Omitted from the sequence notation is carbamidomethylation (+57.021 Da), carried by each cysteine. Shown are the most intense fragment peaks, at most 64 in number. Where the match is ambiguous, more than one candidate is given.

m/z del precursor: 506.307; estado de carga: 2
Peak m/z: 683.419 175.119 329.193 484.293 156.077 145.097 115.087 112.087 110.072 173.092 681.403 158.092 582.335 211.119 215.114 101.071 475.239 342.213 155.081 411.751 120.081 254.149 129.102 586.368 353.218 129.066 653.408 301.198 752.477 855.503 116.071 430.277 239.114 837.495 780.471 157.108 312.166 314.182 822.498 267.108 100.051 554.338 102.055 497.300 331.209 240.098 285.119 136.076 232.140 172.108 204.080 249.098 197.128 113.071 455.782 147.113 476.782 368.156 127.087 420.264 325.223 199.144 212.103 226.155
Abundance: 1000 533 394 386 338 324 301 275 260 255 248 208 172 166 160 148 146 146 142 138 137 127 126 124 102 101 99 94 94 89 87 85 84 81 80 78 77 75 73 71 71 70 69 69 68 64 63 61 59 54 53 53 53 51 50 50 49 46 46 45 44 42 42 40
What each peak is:
  175.12 y1
  232.14 y2
  331.21 y3
  430.28 y4
  586.37 y6
  683.42 y7
  342.21 y7(2+)
  420.26 y8(2+)
  455.78 y9(2+)
  173.09 b2
  329.19 b3
  582.34 b6
  681.40 b7
  780.47 b8
  837.50 b9
  157.11 y1-18
  158.09 y1-17
  215.11 y2-17
  314.18 y3-17
  822.50 y8-17
  411.75 y8-17(2+)
  155.08 b2-18
  312.17 b3-17
  145.10 a2
  301.20 a3
  554.34 a6
  653.41 a7
  752.48 a8
  497.30 p-18(2+)
  199.14 int VV
  254.15 int PGV
  353.22 int PGVV
  112.09 imm(R-17)
Interpretation: TARPGVVVGR
Match confidence: confident
Other possibilities: none
Explained intensity: 63%
Backbone bonds with an ion: 8 of 9
Species: Synechococcus elongatus
Observed mass: 1010.599 Da

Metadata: The sample material stems from Synechococcus elongatus PCC 7942 = FACHB-805. Recorded for this sample: strain: PCC 7942; material: isolated thylakoid membranes; genotype: wild type; medium: BG11; treatment: growth light (40 µmol photons m-2 s-1); time: 14 days. Digest: trypsin. Acquisition instrument: Q Exactive.